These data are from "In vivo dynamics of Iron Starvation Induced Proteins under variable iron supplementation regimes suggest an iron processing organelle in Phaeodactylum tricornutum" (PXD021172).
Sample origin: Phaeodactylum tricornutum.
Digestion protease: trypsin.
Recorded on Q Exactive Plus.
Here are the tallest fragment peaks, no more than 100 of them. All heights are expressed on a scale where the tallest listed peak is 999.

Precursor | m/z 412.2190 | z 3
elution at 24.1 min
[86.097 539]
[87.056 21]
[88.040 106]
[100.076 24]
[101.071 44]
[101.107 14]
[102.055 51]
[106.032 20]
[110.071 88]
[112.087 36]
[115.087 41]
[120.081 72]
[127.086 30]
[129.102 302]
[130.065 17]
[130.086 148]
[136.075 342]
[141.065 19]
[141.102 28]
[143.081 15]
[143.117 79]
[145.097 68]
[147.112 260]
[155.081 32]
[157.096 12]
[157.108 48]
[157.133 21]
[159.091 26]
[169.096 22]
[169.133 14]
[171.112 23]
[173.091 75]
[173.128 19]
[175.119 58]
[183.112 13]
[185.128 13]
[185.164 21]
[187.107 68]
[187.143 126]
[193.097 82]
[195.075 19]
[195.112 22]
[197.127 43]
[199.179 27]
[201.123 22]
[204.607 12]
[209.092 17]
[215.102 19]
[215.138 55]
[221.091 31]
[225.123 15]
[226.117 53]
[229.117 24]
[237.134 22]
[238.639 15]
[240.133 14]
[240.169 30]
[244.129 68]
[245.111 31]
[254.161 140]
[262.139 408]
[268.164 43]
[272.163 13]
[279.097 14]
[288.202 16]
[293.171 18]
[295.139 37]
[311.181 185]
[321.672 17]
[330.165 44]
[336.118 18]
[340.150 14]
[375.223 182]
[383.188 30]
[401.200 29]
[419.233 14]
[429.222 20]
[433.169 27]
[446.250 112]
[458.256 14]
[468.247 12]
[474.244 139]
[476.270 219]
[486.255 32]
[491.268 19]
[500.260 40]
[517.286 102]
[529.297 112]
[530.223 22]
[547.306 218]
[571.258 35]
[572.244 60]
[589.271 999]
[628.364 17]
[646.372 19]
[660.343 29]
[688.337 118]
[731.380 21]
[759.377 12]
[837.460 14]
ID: RPGYDVATLDK
Conf.: 0.99
Modifications: none | Calculated monoisotopic mass: 1233.6354 Da | Share of listed intensity explained: 82% | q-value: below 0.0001 | Species: Phaeodactylum tricornutum | Measured neutral mass: 1233.635 Da | Order not shown by the fragments: R1-P2
Annotation: {"b5": 589.271, "imm L/I": 86.097, "y2": 262.139, "imm Y": 136.075, "y1-18": 129.102, "y1": 147.112, "y4": 476.270, "y5": 547.306, "b3": 311.181, "y3": 375.223, "y1-17": 130.086, "b2": 254.161, "b4": 474.244, "TL-28 internal": 187.143, "b6": 688.337, "y5-18": 529.297, "a4": 446.250, "imm D": 88.040, "GY-28 internal": 193.097, "VA-28 internal": 143.117, "AT internal": 173.091, "y2-18": 244.129, "DV-28 internal": 187.107, "AT-28 internal": 145.097, "b5-17": 572.244, "TL internal": 215.138, "TLD internal": 330.165, "TL-18 internal": 197.127, "b5^2+": 295.139, "imm R-17": 112.087, "b5-18": 571.258, "PG internal": 155.081, "GY internal": 221.091, "y2-17": 245.111, "PG-28 internal": 127.086, "a6": 660.343, "ATLD internal": 401.200, "PGYD internal": 433.169, "LD internal": 229.117, "VA internal": 171.112, "LD-28 internal": 201.123, "b2-17": 237.134, "a7": 731.380, "y6": 646.372, "DV internal": 215.102, "b3-18": 293.171, "GYD internal": 336.118, "y6-18": 628.364, "y4^2+": 238.639, "YD internal": 279.097, "y4-18": 458.256, "imm K": 101.107, "b7": 759.377}